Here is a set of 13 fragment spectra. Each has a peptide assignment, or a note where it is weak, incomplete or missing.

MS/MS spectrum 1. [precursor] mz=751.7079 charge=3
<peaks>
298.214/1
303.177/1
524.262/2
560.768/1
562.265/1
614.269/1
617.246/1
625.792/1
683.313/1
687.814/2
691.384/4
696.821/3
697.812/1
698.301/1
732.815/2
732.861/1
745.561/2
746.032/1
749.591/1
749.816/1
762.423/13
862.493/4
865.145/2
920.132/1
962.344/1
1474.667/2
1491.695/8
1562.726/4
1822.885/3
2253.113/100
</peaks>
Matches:
* SERDEKEFEELVAFIQQR (90%)
Modified residues: none | Precursor error: -2.4 ppm | Observed mass: 2252.102 Da
Assigned peaks: 2253.113 (precursor), 762.423 (y6), 1491.695 (b12), 691.384 (y5), 1562.726 (b13), 1822.885 (b15), 696.821 (b11++), 687.814 (b11-H2O++), 1474.667 (b12-NH3), 617.246 (b5), 746.032 (precursor-NH3+++), 303.177 (y2)

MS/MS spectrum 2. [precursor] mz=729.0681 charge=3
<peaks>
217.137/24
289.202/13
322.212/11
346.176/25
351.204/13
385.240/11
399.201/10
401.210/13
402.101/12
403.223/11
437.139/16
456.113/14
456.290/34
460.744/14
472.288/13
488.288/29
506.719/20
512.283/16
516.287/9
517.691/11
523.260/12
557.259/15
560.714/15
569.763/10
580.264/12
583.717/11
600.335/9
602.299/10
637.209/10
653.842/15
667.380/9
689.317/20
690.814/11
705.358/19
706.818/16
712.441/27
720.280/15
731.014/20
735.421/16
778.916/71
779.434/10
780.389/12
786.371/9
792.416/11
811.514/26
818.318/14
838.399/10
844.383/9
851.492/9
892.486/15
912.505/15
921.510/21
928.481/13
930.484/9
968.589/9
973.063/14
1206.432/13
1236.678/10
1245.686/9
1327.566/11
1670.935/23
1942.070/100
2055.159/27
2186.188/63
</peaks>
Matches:
* MLTAVLSHVFSGMVQKPALR (90%)
Modified residues: none | Precursor error: -4.0 ppm | Observed mass: 2184.182 Da
Assigned peaks: 778.916 (y14++), 456.290 (y4), 488.288 (a5), 712.441 (y6), 811.514 (y7), 346.176 (b3), 217.137 (a2), 385.240 (LTAV internal), 399.201 (b4-H2O), 516.287 (b5)

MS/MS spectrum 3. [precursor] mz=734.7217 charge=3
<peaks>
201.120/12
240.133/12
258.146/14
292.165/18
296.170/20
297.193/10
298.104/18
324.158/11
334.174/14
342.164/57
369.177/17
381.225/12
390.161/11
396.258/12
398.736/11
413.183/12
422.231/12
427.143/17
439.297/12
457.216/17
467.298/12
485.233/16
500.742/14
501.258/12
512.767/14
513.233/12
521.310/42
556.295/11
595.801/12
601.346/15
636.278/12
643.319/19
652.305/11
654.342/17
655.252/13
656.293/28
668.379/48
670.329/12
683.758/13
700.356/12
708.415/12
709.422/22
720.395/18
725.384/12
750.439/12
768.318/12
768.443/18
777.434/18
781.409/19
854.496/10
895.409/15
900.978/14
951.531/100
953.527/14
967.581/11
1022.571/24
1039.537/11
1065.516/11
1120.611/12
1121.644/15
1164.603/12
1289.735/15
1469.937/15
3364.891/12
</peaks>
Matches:
* (ac)-ADLANEEKPAVAPSVFVFQK (90%)
Modified residues: acetylation on the N-terminus | Precursor error: +2.9 ppm | Observed mass: 2201.143 Da
Assigned peaks: 951.531 (y8), 342.164 (b3), 668.379 (y5), 521.310 (y4), 656.293 (b6), 1022.571 (y9), 709.422 (y13++), 457.216 (b8++), 1289.735 (y12), 1121.644 (y10), 895.409 (b8-H2O), 258.146 (y2-NH3), 768.318 (b7-NH3), 324.158 (b3-H2O), 297.193 (KPA internal)

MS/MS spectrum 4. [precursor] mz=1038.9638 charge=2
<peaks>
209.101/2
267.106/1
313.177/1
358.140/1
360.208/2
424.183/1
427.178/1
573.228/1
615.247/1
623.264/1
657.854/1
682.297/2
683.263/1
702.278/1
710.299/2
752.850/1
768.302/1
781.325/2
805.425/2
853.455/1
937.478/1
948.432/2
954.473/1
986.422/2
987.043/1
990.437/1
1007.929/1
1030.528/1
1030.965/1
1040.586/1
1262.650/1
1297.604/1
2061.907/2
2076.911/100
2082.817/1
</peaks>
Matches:
* PSQMEHAMETMMLTFHR (90%)
Modified residues: none | Precursor error: +3.9 ppm | Observed mass: 2075.913 Da
Assigned peaks: 2076.911 (precursor), 682.297 (a6), 781.325 (b7), 710.299 (b6), 573.228 (b5), 990.437 (y16++), 752.850 (y12++)

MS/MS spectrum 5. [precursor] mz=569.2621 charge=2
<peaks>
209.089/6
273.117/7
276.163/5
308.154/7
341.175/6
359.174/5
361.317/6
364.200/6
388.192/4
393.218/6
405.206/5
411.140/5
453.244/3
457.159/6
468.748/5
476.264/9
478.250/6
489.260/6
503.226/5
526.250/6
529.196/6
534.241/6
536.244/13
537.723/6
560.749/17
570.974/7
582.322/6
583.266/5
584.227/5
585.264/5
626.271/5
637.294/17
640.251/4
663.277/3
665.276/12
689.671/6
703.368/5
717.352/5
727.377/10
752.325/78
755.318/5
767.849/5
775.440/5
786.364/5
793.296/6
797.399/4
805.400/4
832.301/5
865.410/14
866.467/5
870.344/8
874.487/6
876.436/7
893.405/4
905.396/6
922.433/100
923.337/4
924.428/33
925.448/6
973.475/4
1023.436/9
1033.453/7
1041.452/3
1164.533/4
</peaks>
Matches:
* SQGIDTMETR (99%)
Modified residues: none | Precursor error: -3.1 ppm | Observed mass: 1136.510 Da
Assigned peaks: 922.433 (y8), 752.325 (y6), 637.294 (y5), 560.749 (precursor-NH3++), 865.410 (y7), 536.244 (y4), 1033.453 (y9-NH3), 273.117 (b3), 905.396 (y8-NH3), 276.163 (y2), 405.206 (y3)

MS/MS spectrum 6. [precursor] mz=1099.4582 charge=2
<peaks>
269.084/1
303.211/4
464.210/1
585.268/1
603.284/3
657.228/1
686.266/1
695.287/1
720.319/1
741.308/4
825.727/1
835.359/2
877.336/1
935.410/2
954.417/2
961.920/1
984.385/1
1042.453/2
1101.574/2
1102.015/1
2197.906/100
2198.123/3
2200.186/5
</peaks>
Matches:
* DC(cam)TLIDAAQC(cam)GTGPC(cam)C(cam)DKR (60%)
Observed mass: 2196.902 Da
Assigned peaks: 2197.906 (precursor), 303.211 (y2), 603.284 (b5), 835.359 (y6), 961.920 (y17++), 585.268 (b5-H2O)

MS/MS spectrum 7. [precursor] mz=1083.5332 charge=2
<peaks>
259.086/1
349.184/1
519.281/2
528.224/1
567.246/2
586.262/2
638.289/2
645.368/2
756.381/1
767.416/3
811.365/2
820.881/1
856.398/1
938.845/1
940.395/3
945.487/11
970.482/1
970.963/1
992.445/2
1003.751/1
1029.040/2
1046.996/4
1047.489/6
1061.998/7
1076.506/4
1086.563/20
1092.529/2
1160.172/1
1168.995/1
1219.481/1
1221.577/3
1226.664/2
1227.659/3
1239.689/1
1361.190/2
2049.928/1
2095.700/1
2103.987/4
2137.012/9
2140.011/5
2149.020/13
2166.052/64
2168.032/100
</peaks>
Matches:
* GVAGGGEGPEEPALPSLEGVSEK (60%)
Observed mass: 2165.052 Da
Assigned peaks: 2166.052 (precursor), 945.487 (y9), 1221.577 (b14), 940.395 (b11), 567.246 (b8-H2O), 519.281 (y5), 1226.664 (y12), 811.365 (b10)

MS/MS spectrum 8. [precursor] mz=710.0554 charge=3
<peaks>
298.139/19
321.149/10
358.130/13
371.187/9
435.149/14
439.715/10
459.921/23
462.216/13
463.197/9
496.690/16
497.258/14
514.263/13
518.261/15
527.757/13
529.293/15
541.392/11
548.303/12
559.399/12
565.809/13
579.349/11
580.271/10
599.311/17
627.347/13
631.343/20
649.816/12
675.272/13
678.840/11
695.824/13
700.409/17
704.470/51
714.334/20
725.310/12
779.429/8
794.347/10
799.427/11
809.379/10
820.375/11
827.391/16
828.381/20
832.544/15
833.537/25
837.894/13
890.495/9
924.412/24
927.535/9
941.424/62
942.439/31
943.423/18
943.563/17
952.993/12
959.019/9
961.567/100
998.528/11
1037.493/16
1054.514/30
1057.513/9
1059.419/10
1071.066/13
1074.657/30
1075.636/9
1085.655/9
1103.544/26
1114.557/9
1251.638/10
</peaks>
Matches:
* (ac)-AGEQKPSSNLLEQFILLAK (90%)
Modified residues: acetylation on the N-terminus | Precursor error: -6.2 ppm | Observed mass: 2127.144 Da
Assigned peaks: 961.567 (y8), 941.424 (b9), 704.470 (y6), 1074.657 (y9), 1054.514 (b10), 924.412 (b9-NH3), 943.563 (y8-H2O), 827.391 (b8), 1037.493 (b10-NH3), 832.544 (y7), 518.261 (LEQF internal), 527.757 (b10++), 462.216 (b9-H2O++), 809.379 (b8-H2O)

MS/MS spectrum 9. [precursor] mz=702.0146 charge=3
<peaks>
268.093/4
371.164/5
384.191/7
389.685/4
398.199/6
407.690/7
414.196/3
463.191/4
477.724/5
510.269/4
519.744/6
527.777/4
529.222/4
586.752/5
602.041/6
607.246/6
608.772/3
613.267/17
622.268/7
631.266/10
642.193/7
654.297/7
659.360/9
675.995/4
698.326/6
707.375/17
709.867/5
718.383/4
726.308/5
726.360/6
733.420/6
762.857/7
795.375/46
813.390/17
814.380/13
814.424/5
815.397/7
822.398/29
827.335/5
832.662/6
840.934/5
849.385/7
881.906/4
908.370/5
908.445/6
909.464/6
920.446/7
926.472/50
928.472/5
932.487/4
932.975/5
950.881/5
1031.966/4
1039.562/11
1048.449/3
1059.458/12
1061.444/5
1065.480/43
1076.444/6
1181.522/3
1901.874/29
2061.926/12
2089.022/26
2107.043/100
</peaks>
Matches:
* THPNYISIINEDGNEIFK (90%)
Modified residues: none | Precursor error: -2.5 ppm | Observed mass: 2103.022 Da
Assigned peaks: 926.472 (b8), 795.375 (b7-H2O), 1065.480 (y9), 822.398 (y7), 613.267 (b5), 813.390 (b7), 707.375 (y6), 1039.562 (b9), 849.385 (b15++), 398.199 (b7-H2O++), 726.360 (b6), 908.445 (b8-H2O), 909.464 (b8-NH3), 414.196 (GNEI internal), 1048.449 (y9-NH3)

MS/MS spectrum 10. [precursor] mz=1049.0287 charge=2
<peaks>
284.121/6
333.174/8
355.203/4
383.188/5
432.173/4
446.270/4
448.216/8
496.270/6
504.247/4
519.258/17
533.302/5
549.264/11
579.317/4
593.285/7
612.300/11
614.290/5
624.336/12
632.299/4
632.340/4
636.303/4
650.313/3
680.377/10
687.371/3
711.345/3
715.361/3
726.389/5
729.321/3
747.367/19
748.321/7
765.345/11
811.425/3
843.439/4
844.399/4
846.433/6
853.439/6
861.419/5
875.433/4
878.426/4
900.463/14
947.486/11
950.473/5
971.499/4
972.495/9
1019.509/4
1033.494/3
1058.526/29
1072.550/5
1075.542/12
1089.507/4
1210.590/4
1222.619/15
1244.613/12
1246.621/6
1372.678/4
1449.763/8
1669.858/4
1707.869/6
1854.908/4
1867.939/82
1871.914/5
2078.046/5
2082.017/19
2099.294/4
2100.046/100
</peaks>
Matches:
* TQPADVLQWSAGYFSALSR (99%)
Modified residues: none | Precursor error: +4.8 ppm | Observed mass: 2096.043 Da
Assigned peaks: 1867.939 (y17), 1058.526 (y10), 900.463 (y8), 1244.613 (y11), 624.336 (PADVLQ internal), 612.300 (b6), 680.377 (y6), 853.439 (b8), 533.302 (y5), 614.290 (y11-NH3++), 971.499 (y9), 1372.678 (y12), 446.270 (y4), 843.439 (y7)

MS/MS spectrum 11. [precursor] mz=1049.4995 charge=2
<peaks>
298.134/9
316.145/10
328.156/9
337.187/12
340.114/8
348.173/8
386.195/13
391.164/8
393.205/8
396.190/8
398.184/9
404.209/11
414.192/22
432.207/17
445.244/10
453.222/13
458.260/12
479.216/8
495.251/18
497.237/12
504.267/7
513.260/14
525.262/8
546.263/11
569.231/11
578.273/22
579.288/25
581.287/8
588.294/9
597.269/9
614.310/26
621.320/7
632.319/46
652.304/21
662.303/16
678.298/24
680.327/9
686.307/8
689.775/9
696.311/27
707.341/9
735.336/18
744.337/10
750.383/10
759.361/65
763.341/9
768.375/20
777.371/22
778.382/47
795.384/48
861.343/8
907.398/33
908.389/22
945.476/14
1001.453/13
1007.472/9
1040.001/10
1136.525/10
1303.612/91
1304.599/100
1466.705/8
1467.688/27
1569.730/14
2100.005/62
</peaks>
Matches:
* VSASSVTYPAEVQNSSSEQK (90%)
Modified residues: none | Precursor error: -0.8 ppm | Observed mass: 2096.984 Da
Assigned peaks: 1303.612 (y12), 795.384 (b8), 632.319 (b7), 907.398 (y8), 614.310 (b7-H2O), 777.371 (b8-H2O), 578.273 (y5), 414.192 (b5-H2O), 652.304 (y12++), 432.207 (b5), 945.476 (b10-H2O), 513.260 (b6-H2O), 386.195 (y3-H2O), 404.209 (y3), 525.262 (PAEVQ internal)

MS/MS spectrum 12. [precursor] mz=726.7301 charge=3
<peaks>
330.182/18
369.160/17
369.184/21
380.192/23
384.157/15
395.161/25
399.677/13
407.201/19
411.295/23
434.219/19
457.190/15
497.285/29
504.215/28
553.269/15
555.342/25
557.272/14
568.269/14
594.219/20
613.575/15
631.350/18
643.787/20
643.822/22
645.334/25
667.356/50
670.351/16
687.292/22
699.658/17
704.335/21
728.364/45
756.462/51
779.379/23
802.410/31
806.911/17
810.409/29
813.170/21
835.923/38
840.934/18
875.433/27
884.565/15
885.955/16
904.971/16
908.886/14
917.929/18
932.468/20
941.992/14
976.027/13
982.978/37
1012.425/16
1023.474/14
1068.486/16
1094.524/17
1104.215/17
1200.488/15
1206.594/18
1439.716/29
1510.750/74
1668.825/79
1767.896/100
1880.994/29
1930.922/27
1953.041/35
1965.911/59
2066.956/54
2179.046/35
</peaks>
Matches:
* ILAIVGTAESNSEHPLGAAVTK (90%)
Modified residues: none | Precursor error: -0.3 ppm | Observed mass: 2177.168 Da
Assigned peaks: 1767.896 (y18), 1668.825 (y17), 1510.750 (y15), 756.462 (y8), 1439.716 (y14), 1880.994 (y19), 875.433 (y18-H2O++), 411.295 (b4), 932.468 (y19-NH3++)

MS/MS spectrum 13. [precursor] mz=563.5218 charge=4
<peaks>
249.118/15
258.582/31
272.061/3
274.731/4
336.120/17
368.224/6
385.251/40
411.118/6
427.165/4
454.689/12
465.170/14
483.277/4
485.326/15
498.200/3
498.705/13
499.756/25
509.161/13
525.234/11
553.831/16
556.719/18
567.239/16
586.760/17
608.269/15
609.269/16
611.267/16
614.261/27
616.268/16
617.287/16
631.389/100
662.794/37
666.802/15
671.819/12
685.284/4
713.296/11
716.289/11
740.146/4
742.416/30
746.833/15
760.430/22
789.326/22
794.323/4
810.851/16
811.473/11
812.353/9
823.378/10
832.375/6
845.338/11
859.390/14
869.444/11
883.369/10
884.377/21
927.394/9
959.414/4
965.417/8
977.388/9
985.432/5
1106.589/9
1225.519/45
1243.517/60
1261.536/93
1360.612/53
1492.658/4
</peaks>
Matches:
* ESGEKEEHSFTVMEFVLPR (90%)
Modified residues: none | Precursor error: -2.0 ppm | Observed mass: 2250.058 Da
Assigned peaks: 631.389 (y5), 1261.536 (b11), 1243.517 (b11-H2O), 1360.612 (b12), 385.251 (y3), 742.416 (y6-H2O), 789.326 (b7), 760.430 (y6), 884.377 (b15++), 810.851 (b14++), 498.705 (b9-NH3++), 454.689 (b8-H2O++), 368.224 (y3-NH3), 498.200 (b9-H2O++)

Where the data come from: Sample organism: Mus musculus. Proteins were subjected to digestion with trypsin. The peptides were measured on timsTOF Pro. Fragment m/z values are singly charged equivalents where a charge could be assigned, and as recorded otherwise.